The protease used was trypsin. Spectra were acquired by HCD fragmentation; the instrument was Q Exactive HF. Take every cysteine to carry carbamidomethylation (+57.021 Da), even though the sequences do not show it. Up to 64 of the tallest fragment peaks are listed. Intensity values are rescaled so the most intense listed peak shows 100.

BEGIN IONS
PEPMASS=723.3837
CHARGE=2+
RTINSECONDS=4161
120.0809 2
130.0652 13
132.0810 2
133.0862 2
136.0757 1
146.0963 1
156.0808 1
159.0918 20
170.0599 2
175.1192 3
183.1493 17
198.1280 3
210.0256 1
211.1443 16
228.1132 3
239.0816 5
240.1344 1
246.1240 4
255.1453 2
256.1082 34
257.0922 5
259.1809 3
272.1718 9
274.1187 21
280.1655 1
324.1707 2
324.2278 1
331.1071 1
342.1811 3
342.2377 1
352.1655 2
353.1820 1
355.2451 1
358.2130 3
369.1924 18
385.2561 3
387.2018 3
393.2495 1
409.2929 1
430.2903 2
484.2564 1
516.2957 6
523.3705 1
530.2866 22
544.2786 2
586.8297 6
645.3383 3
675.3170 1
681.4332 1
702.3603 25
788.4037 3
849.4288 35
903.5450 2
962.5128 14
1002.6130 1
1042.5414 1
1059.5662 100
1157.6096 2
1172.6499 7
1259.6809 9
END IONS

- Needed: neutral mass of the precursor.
  M = (m/z − 1.00728) × 2 = 1444.753 Da.

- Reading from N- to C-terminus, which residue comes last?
  Arginine, R.

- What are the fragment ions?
  y1 at 175.1192 | y2 at 272.1718 | y3 at 385.2561 | y4 at 516.2957 | y5 at 645.3383 | y6 at 702.3603 | y7 at 849.4288 | y8 at 962.5128 | y9 at 1059.5662 | y9²⁺ at 530.2866 | y10 at 1172.6499 | y10²⁺ at 586.8297 | y11 at 1259.6809 | b2 at 274.1187 | b3 at 387.2018 | b4 at 484.2564 | y2-NH3 at 255.1453 | y9-NH3 at 1042.5414 | b2-H2O at 256.1082 | b3-H2O at 369.1924 | a2 at 246.1240 | internal-LP-CO at 183.1493 | internal-LP at 211.1443 | internal-LPL at 324.2278 | internal-PLF at 358.2130 | internal-PLFGE at 544.2786 | internal-PLFGEM at 675.3170 | imm. F at 120.0809 | imm. W at 159.0918

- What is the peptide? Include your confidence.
  - WSLPLFGEMLPR - almost certain

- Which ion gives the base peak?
  Ion: y9. m/z: 1059.5662. Corresponds to the last 9 residues (PLFGEMLPR), charge 1+.

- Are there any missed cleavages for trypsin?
  None.

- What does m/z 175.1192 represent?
  The signal at m/z 175.1192 is annotated y1: the last residue (R), charge 1+.